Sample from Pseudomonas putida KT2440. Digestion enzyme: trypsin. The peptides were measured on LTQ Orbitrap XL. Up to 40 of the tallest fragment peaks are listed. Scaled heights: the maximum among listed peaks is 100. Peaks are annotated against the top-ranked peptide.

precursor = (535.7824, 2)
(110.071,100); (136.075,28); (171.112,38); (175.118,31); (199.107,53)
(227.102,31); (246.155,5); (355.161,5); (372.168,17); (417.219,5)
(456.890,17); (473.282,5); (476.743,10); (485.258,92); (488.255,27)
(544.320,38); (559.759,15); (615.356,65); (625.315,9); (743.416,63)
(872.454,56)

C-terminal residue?
Arginine, symbol R.

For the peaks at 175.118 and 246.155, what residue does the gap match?
Difference 71.037, in line with alanine (A) (residue mass 71.037).

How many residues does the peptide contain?
Number of residues: 10.

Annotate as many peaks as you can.
y1 = 175.118, y2 = 246.155, y4 = 473.282, y5 = 544.320, y6 = 615.356, y7 = 743.416, y8 = 872.454, y9^2 = 485.258, b2 = 199.107, y9-NH3^2 = 476.743, a2 = 171.112, internal-PE = 227.102, internal-PEQ = 355.161

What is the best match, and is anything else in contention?
TPEQAANIAR
Probability: 0.99
Another precursor seems to contribute: YAHLGTGNYHAGNAR [z=3] - b3 = 372.168, y4 = 417.219, y5 = 488.255, y6 = 625.315